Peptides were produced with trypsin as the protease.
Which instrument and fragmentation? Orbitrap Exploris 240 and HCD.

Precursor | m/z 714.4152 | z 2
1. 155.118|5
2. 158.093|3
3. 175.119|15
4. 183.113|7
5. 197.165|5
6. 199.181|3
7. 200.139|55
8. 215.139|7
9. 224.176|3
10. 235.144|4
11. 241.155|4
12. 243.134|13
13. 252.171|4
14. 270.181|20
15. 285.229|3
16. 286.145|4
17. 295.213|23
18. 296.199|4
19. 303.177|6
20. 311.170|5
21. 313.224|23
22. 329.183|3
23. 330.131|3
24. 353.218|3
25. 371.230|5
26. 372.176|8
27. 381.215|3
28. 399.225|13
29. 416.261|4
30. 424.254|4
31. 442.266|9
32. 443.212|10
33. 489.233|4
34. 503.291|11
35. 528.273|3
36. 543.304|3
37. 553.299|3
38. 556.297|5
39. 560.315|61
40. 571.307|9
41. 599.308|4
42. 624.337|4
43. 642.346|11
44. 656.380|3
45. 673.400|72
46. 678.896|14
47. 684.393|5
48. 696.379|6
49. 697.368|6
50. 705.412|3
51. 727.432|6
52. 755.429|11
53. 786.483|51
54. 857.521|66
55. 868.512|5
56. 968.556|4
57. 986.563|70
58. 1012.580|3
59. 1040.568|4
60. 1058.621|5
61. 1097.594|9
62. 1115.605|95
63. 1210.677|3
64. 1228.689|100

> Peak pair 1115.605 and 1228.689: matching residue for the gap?
They sit 113.084 apart, and that matches leucine or isoleucine (L/I) (residue mass 113.084).

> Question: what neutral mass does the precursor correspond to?
1426.816 Da, which is the difference m/z − 1.00728 multiplied by 2.

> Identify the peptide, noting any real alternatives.
AKLEEAILGSIGAR
Reliability: near certain, 99%
Competing matches: none found

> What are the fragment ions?
175.119 (y1 +R), 303.177 (y3 +GA), 416.261 (y4 +I), 503.291 (y5 +S), 560.315 (y6 +G), 673.400 (y7 +L), 786.483 (y8 +I), 857.521 (y9 +A), 986.563 (y10 +E), 1115.605 (y11 +E), 1228.689 (y12 +L), 678.896 (y13++ +K), 200.139 (b2 +AK), 313.224 (b3 +L), 442.266 (b4 +E), 571.307 (b5 +E), 642.346 (b6 +A), 755.429 (b7 +I), 868.512 (b8 +L), 158.093 (y1-NH3), 968.556 (y10-H2O), 1097.594 (y11-H2O), 1210.677 (y12-H2O), 183.113 (b2-NH3), 295.213 (b3-H2O), 296.199 (b3-NH3), 424.254 (b4-H2O), 553.299 (b5-H2O), 624.337 (b6-H2O), 285.229 (a3), 727.432 (a7), 705.412 (parent-H2O++), 215.139 (internal-LE-CO), 243.134 (internal-LE), 329.183 (internal-SIGA), 330.131 (internal-EEA), 353.218 (internal-KLE-H2O), 371.230 (internal-KLE), 372.176 (internal-LEE), 443.212 (internal-LEEA)

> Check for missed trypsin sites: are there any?
The sequence shows 1: after K2.

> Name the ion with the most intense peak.
At m/z 1228.689 the ion is y12, which denotes the last 12 residues (LEEAILGSIGAR), charge 1+.

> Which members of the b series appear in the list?
b2, b3, b4, b5, b6, b7 and b8.